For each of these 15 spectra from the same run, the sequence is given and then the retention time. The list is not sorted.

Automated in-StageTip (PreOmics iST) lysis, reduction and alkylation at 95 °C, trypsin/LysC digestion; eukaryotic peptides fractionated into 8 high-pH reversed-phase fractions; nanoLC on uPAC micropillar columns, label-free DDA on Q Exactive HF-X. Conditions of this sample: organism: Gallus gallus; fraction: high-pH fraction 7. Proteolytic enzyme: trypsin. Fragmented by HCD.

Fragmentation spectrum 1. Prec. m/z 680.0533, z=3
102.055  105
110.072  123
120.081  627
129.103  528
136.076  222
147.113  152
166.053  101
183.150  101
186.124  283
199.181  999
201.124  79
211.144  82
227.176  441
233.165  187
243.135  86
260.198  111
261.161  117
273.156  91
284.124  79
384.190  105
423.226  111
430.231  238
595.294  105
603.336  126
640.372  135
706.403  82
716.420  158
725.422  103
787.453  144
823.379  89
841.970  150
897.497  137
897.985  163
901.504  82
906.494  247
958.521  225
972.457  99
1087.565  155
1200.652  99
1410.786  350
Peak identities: 147.113: y1 +K, 260.198: y2 +L, 603.336: y5 +DEV, 716.420: y6 +L, 787.453: y7 +A, 901.504: y8 +N, 958.521: y9 +G, 1087.565: y10 +E, 1200.652: y11 +L, 1410.786: y13 +PI, 841.970: y16 2+ +SGK, 906.494: y17 2+ +E, 227.176: b2 +LL, 725.422: b7, 129.103: y1-H2O, 897.985: y17-NH3 2+, 199.181: a2, 183.150: internal-PI-CO, 186.124: internal-GK, 211.144: internal-PI, 243.135: internal-LE, 273.156: internal-SGK, 102.055: E immonium
ID: LLESGKPILEGNALDEVLK - 0.99
Eluted at 160.2 min

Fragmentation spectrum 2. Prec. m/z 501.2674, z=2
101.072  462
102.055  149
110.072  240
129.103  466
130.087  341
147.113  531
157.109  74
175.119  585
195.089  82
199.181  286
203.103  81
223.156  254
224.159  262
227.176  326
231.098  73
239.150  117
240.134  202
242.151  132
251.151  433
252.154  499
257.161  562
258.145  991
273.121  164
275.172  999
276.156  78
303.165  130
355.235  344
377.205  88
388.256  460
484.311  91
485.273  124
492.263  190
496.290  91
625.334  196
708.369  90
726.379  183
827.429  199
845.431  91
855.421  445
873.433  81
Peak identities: 147.113: y1 +K, 276.156: y2 +E, 377.205: y3 +T, 845.431: y7, 496.290: b4, 625.334: b5 +E, 726.379: b6 +T, 855.421: b7 +E, 129.103: y1-H2O, 130.087: y1-NH3, 258.145: y2-H2O, 240.134: b4-NH3 2+, 708.369: b6-H2O, 827.429: a7, 492.263: parent-H2O 2+, 102.055: E immonium
ID: RPLEETEK - 0.99
Eluted at 23.2 min

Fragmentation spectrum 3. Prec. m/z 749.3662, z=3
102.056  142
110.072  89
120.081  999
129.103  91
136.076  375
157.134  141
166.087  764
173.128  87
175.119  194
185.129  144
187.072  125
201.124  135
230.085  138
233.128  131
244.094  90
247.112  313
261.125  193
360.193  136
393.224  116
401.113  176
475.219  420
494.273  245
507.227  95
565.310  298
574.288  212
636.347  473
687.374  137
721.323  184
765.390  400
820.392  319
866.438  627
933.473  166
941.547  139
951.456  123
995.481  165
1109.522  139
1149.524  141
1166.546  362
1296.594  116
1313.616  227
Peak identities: 175.119: y1 +R, 393.224: y3 +FA, 494.273: y4 +T, 565.310: y5 +A, 636.347: y6 +A, 765.390: y7 +E, 866.438: y8 +T, 995.481: y9 +E, 1109.522: y10 +N, 1166.546: y11 +G, 1313.616: y12 +F, 247.112: b2 +VM(ox), 507.227: b4 +PY, 721.323: b6 +VD, 820.392: b7 +V, 933.473: b8 +L, 1149.524: y11-NH3, 1296.594: y12-NH3, 233.128: internal-PY-CO, 244.094: internal-NE, 261.125: internal-PY, 360.193: internal-PYV, 475.219: internal-PYVD, 574.288: internal-PYVDV, 687.374: internal-PYVDVL, 102.056: E immonium, 120.081: F immonium, 136.076: Y immonium
ID: VM(ox)PYVDVLFGNETEAATFAR - 0.99
Eluted at 173.7 min

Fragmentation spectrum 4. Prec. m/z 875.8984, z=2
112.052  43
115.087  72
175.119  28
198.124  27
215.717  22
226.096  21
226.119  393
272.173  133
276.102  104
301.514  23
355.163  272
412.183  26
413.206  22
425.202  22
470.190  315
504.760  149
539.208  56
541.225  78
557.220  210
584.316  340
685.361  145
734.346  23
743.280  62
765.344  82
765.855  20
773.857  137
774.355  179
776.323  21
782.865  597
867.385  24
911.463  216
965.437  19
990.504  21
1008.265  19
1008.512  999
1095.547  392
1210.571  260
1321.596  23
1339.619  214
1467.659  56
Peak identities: 175.119: y1 +R, 272.173: y2 +P, 584.316: y6, 685.361: y7 +T, 911.463: y9 +PE, 1008.512: y10 +P, 504.760: y10 2+, 1095.547: y11 +S, 1210.571: y12 +D, 1339.619: y13 +E, 1467.659: y14 +Q, 734.346: y14 2+, 782.865: y15 2+ +P, 412.183: b4, 541.225: b5 +E, 743.280: b7 +DS, 990.504: y10-H2O, 1321.596: y13-H2O, 773.857: y15-H2O 2+, 774.355: y15-NH3 2+, 867.385: parent-NH3 2+, 198.124: internal-PQ-CO, 226.119: internal-PQ, 355.163: internal-PQE, 425.202: internal-PPET, 470.190: internal-PQED, 557.220: internal-PQEDS
ID: DAPQEDSPPETPSGAPR - 0.99
Eluted at 55.8 min

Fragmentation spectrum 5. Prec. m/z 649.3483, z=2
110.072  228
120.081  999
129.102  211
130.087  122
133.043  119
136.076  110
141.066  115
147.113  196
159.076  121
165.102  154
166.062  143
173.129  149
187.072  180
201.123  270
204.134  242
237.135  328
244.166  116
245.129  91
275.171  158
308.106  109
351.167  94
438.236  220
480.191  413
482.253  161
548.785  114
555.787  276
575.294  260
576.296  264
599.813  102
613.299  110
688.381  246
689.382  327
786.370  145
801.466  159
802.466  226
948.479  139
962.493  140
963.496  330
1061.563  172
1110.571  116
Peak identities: 147.113: y1 +K, 244.166: y2 +P, 948.479: y8, 1061.563: y9 +I, 599.813: y10 2+ +H, 237.135: b2 +VH, 576.296: b10 2+, 129.102: y1-H2O, 130.087: y1-NH3, 110.072: H immonium, 120.081: F immonium
ID: VHINFSLDQPK - 0.99
Eluted at 103.0 min

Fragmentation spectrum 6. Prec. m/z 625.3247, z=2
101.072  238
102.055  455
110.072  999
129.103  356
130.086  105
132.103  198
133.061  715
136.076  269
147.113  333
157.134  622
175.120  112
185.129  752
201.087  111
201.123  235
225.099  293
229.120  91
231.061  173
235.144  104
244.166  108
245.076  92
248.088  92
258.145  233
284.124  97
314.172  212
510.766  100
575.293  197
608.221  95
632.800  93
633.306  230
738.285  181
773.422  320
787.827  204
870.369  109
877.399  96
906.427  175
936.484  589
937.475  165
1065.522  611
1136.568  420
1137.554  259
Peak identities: 147.113: y1 +K, 773.422: y6, 936.484: y7 +Y, 1065.522: y8 +E, 1136.568: y9 +A, 185.129: b2 +IA, 314.172: b3 +E, 129.103: y1-H2O, 130.086: y1-NH3, 258.145: y2-NH3, 157.134: a2, 201.087: internal-AE, 101.072: Q immonium, 102.055: E immonium, 136.076: Y immonium
ID: IAEYEQQLQK - 0.99
Eluted at 58.6 min

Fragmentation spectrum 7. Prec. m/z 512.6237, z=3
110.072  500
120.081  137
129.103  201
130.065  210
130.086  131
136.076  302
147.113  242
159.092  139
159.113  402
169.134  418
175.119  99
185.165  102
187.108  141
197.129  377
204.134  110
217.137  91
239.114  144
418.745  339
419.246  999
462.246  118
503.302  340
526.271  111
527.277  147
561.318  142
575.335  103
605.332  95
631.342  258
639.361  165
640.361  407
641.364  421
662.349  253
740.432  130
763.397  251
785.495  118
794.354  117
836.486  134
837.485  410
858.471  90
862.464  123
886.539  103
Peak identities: 147.113: y1 +K, 204.134: y2 +G, 159.113: y3 2+ +I, 605.332: y7, 662.349: y8 +G, 763.397: y9 +T, 862.464: y10 +V, 575.335: b6, 129.103: y1-H2O, 130.086: y1-NH3, 187.108: y2-NH3, 462.246: internal-PGAHV, 561.318: internal-PGAHVV, 110.072: H immonium
ID: LPGAHVVVTGGSSGIGK - 0.99
Eluted at 79.2 min

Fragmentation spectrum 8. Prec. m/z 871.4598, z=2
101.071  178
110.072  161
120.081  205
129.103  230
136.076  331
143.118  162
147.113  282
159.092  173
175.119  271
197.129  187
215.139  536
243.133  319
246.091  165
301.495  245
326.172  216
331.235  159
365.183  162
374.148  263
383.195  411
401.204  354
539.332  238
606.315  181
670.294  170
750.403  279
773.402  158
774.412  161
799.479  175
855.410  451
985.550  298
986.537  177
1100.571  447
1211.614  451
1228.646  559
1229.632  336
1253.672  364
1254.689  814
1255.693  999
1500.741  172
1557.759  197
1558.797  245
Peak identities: 147.113: y1 +K, 331.235: y3 +AL, 539.332: y5 +HA, 799.479: y7 +FL, 985.550: y9 +AD, 1100.571: y10 +D, 1228.646: y11 +Q, 750.403: y14 2+ +TGI, 243.133: b2 +EI, 401.204: b4 +TG, 129.103: y1-H2O, 1211.614: y11-NH3, 606.315: y11-NH3 2+, 326.172: b3-H2O, 383.195: b4-H2O, 215.139: a2, 101.071: Q immonium, 110.072: H immonium, 120.081: F immonium
ID: EITGIQDADFLHAALK - 0.99
Eluted at 150.7 min

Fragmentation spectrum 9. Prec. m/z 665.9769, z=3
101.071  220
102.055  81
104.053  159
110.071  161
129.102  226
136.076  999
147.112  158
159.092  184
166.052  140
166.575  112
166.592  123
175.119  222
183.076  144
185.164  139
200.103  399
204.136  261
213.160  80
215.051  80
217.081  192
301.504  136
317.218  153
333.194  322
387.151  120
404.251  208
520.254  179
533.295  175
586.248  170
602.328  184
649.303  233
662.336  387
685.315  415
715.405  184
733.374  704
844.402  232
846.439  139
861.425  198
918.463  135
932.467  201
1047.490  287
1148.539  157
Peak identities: 147.112: y1 +K, 204.136: y2 +G, 317.218: y3 +L, 404.251: y4 +S, 533.295: y5 +E, 662.336: y6 +E, 733.374: y7 +A, 861.425: y8 +Q, 932.467: y9 +A, 1047.490: y10 +D, 1148.539: y11 +T, 200.103: b2 +AQ, 586.248: b5 +QEE, 685.315: b6 +V, 129.102: y1-H2O, 844.402: y8-NH3, 183.076: b2-NH3, 217.081: internal-TD, 387.151: internal-QEE, 101.071: Q immonium, 102.055: E immonium, 136.076: Y immonium
ID: AQQEEVYTDAQAEESLGK - 0.99
Eluted at 81.4 min

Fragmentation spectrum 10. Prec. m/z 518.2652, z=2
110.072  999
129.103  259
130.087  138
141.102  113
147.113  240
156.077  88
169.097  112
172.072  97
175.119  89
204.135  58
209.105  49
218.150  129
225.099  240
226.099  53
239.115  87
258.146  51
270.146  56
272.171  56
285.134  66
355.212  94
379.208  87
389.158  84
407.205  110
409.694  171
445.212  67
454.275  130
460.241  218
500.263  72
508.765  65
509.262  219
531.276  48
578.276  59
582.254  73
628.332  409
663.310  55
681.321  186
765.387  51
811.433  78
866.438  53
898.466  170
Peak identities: 147.113: y1 +K, 218.150: y2 +A, 355.212: y3 +H, 454.275: y4 +V, 811.433: y7 +EEV, 898.466: y8 +S, 225.099: b2 +HS, 582.254: b5 +EEV, 681.321: b6 +V, 409.694: b7 2+ +H, 445.212: b8 2+ +A, 129.103: y1-H2O, 130.087: y1-NH3, 663.310: b6-H2O, 509.262: parent-H2O 2+, 209.105: internal-HA, 110.072: H immonium
ID: HSEEVVHAK - 0.99
Eluted at 21.0 min

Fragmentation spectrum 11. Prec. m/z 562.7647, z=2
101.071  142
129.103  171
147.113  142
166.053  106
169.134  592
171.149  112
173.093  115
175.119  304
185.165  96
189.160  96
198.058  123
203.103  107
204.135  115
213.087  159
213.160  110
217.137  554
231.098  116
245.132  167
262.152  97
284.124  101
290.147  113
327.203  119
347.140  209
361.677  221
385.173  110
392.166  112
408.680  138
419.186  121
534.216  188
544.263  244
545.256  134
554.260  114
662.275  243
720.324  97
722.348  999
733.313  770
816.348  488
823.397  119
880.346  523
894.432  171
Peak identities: 175.119: y1 +R, 262.152: y2 +S, 554.260: y4 +YE, 722.348: y6 +PA, 361.677: y6 2+, 823.397: y7 +T, 894.432: y8 +A, 231.098: b2 +ET, 213.087: b2-H2O, 284.124: b3-H2O, 385.173: b4-H2O, 203.103: a2
ID: ETATPAYESR - 0.99
Eluted at 33.4 min

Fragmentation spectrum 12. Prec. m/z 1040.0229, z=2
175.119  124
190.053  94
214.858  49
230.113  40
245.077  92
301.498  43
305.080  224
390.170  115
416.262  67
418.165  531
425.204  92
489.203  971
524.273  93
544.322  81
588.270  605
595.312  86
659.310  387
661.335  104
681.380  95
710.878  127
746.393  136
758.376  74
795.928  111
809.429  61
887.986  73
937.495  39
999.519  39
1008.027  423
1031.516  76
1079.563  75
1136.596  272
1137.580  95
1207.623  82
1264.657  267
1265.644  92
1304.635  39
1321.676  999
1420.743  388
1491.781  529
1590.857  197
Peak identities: 175.119: y1 +R, 416.262: y3 +QL, 544.322: y4 +Q, 681.380: y5 +H, 937.495: y7 +QQ, 1079.563: y9 +AA, 1136.596: y10 +G, 1207.623: y11 +A, 1264.657: y12 +G, 1321.676: y13 +G, 661.335: y13 2+, 1420.743: y14 +V, 710.878: y14 2+, 1491.781: y15 +A, 746.393: y15 2+, 1590.857: y16 +V, 795.928: y16 2+, 887.986: y18 2+ +LA, 190.053: b1 +(ac)-M(ox), 305.080: b2 +D, 418.165: b3 +L, 489.203: b4 +A, 588.270: b5 +V, 659.310: b6 +A, 758.376: b7 +V, 1304.635: y13-NH3, 425.204: b4-CH4SO, 524.273: b5-CH4SO, 595.312: b6-CH4SO, 390.170: a3, 1008.027: parent-CH4SO 2+, 1031.516: parent-NH3 2+
ID: (ac)-M(ox)DLAVAVGGAGAAQQHQQLR - 0.99
Eluted at 110.5 min

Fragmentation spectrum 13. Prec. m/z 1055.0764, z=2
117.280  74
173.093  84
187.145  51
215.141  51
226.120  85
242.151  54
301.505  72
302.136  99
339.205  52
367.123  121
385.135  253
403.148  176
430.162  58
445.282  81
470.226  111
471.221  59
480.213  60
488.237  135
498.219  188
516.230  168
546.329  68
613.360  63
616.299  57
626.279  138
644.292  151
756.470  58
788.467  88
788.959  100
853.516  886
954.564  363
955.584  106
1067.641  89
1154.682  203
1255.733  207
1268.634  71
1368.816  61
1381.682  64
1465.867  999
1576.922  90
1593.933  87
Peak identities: 445.282: y4, 546.329: y5 +T, 756.470: y7 +PL, 853.516: y8 +P, 954.564: y9 +T, 1067.641: y10 +I, 1154.682: y11 +S, 1255.733: y12 +T, 1368.816: y13 +L, 1465.867: y14 +P, 1593.933: y15 +Q, 403.148: b4, 516.230: b5 +I, 644.292: b6 +Q, 1576.922: y15-NH3, 788.467: y15-H2O 2+, 788.959: y15-NH3 2+, 385.135: b4-H2O, 498.219: b5-H2O, 626.279: b6-H2O, 488.237: a5, 616.299: a6, 187.145: internal-TI-CO, 215.141: internal-TI, 226.120: internal-QP, 242.151: internal-IQ, 339.205: internal-IQP, 613.360: internal-PLTSIT
ID: EGDTIQPLTSITPPLTGQLK - 0.99
Eluted at 169.0 min

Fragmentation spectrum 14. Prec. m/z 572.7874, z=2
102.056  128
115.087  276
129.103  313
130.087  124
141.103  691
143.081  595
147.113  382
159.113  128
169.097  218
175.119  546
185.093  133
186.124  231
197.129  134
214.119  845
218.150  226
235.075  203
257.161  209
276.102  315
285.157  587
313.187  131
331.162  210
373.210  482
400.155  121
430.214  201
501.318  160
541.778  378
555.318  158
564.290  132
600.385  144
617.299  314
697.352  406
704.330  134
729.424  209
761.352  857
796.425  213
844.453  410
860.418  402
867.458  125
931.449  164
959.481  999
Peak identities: 147.113: y1 +K, 373.210: y3 +PE, 617.299: y5 +PM(ox), 704.330: y6 +S, 761.352: y7 +G, 860.418: y8 +V, 931.449: y9 +A, 143.081: b2 +AA, 214.119: b3 +A, 285.157: b4 +A, 129.103: y1-H2O, 130.087: y1-NH3, 697.352: y7-CH4SO, 796.425: y8-CH4SO, 867.458: y9-CH4SO, 115.087: a2, 186.124: a3, 257.161: a4, 185.093: internal-SP, 313.187: internal-AAAV, 102.056: E immonium
ID: AAAAVGSPM(ox)PEK - 0.99
Eluted at 38.2 min

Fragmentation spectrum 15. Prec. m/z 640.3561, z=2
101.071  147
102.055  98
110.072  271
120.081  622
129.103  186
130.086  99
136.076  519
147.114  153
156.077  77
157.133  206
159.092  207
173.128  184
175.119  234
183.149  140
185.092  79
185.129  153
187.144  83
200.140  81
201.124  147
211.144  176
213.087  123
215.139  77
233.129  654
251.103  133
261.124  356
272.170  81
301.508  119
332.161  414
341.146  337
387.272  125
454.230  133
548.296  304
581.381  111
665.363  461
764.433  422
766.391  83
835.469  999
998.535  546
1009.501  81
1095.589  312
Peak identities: 175.119: y1 +R, 387.272: y3 +IV, 665.363: y5 +YD, 764.433: y6 +V, 835.469: y7 +A, 998.535: y8 +Y, 1095.589: y9 +P, 548.296: y9 2+, 185.129: b2 +LA, 157.133: a2, 233.129: internal-PY-CO, 261.124: internal-PY, 332.161: internal-APY, 136.076: Y immonium
ID: LAPYAVYDIVR - 0.99
Eluted at 140.6 min